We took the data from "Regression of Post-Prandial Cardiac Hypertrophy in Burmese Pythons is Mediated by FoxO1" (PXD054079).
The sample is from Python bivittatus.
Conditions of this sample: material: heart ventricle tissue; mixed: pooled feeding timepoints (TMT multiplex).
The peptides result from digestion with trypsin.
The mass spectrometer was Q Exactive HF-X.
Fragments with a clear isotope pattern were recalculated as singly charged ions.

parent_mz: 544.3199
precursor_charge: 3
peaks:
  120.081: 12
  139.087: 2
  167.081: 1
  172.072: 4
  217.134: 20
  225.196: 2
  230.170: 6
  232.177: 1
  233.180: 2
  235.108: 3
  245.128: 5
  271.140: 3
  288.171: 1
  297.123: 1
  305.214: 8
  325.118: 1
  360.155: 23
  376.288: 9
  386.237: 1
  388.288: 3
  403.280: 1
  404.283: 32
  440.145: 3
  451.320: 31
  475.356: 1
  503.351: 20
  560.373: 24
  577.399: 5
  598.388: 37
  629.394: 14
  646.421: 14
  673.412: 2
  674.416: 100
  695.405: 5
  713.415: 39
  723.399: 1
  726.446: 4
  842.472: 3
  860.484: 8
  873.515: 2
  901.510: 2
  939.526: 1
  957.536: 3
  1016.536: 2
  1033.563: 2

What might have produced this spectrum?
[+304.2071]-VVGNPFDFK[+304.2071] (almost certain, 99%)

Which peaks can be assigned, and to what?
y1 451.32
y2 598.39
y3 713.42
y4 860.48
y5 957.54
b1 404.28
b2 503.35
b3 560.37
b4 674.42
b7 1033.56
y3-18 695.41
y4-18 842.47
y5-18 939.53
b6-17 901.51
b7-17 1016.54
a1 376.29
a2 475.36
a4 646.42
int(GN) 172.07
int(PF-28) 217.13
int(PF) 245.13
int(VGN) 271.14
int(PFD) 360.16
imm(F) 120.08
cleaved tag 305.21

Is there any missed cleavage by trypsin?
Zero.

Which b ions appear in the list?
b1, b2, b3, b4 and b7.

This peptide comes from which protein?
aldehyde dehydrogenase (NAD(+)) (ALDH2, A0A9F2R1N7), residues 356 to 364.